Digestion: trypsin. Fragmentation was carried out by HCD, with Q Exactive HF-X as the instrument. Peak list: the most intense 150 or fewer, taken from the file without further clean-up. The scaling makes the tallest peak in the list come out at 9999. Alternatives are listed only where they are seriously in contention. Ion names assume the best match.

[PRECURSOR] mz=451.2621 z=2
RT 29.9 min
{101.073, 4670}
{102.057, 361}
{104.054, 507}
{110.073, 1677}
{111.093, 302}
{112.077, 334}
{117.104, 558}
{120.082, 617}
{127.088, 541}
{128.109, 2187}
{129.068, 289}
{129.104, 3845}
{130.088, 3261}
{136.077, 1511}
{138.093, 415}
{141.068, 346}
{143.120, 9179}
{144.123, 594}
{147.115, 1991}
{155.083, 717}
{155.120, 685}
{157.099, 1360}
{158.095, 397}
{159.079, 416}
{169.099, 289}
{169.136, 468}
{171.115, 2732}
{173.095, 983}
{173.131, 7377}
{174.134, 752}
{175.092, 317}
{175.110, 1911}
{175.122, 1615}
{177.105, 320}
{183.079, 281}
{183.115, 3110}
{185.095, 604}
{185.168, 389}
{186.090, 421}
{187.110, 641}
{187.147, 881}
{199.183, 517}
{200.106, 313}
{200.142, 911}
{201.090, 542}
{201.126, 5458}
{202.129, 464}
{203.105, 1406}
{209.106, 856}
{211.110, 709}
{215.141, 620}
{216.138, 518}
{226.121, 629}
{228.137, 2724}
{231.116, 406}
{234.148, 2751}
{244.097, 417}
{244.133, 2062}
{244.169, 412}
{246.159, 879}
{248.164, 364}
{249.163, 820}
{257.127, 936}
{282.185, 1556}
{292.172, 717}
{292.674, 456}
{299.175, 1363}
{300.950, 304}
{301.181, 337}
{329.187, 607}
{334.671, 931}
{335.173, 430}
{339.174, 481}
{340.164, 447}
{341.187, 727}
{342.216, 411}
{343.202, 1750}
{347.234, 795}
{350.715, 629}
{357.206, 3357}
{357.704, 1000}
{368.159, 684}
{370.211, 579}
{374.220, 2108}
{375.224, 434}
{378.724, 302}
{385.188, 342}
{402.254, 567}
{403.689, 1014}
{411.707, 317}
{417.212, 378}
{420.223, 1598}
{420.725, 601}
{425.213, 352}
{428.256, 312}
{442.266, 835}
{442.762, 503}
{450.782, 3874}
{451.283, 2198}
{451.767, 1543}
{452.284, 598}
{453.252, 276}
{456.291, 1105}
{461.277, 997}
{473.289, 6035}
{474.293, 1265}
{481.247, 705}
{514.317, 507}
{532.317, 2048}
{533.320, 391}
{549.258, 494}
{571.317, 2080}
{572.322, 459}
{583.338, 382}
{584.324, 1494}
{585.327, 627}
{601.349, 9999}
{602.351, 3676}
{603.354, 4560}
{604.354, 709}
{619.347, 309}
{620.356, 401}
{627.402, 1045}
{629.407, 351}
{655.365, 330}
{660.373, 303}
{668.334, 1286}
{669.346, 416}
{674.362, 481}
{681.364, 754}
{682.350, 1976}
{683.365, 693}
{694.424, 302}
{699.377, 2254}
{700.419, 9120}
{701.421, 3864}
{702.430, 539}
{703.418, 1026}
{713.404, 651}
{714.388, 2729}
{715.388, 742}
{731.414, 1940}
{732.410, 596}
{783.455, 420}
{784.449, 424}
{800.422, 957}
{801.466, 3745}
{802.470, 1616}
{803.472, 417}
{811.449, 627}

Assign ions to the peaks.
y1 147.115, y2 234.148, y3 347.234, y4 461.277, y5 532.317, y6 603.354, y7 731.414, b2 171.115, b3 299.175, b4 370.211, y1-H2O 129.104, y1-NH3 130.088, y2-H2O 216.138, y7-H2O 713.404, y7-NH3 714.388, y7-H2O^2+ 357.206, a2 143.120, a4 342.216, internal AAN 257.127, internal QAAN 385.188, immonium Q 101.073, a2 isotope 144.123, y7-H2O^2+ isotope 357.704, y5 isotope 533.320, y6 isotope 604.354, y7-NH3 isotope 715.388

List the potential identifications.
1) GLQAANISK, fairly high, 90%